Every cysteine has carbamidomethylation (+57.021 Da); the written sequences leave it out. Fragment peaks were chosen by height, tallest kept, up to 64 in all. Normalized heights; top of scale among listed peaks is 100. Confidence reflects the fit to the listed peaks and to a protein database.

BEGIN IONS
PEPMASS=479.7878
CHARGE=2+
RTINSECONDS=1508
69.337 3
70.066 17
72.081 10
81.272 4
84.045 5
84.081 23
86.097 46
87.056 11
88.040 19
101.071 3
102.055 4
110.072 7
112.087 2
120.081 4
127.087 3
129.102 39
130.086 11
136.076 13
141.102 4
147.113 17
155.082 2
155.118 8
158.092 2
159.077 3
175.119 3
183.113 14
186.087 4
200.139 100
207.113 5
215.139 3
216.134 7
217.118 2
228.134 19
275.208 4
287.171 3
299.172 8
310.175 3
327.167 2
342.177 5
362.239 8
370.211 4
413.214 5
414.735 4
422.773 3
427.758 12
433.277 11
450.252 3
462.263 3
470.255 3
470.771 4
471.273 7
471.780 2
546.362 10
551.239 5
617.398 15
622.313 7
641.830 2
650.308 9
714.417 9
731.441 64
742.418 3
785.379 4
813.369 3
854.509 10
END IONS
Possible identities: {"NINALASKK": "confident"}
Mods: none | Formula: C41H75N13O13 | Mass error: +0.3 ppm | Matched intensity: 67% | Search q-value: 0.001 | Taxon: Homo sapiens | Specificity: one end was not made by the enzyme | Order not shown by the fragments: N1-I2
What each peak is: 200.139 a2; 731.441 y7; 86.097 imm. L/I; 129.102 y1-H2O; 84.081 imm. K-NH3; 228.134 b2; 147.113 y1; 617.398 y6; 130.086 y1-NH3; 433.277 y4; 87.056 a1; 546.362 y5; 714.417 y7-NH3; 299.172 int. INA; 362.239 y3; 471.273 p-NH3++; 216.134 int. SK; 342.177 b3; 413.214 b4; 186.087 int. NA; 275.208 y2; 370.211 int. NALA; 287.171 int. ASK; 159.077 int. AS; 158.092 int. NA-CO

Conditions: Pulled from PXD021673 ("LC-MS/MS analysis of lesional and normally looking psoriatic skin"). Origin (species): Homo sapiens. Recorded for this sample: material: healthy skin; clinical group: healthy volunteer. Proteins were subjected to digestion with trypsin. Recorded with HCD fragmentation (instrument: Q Exactive).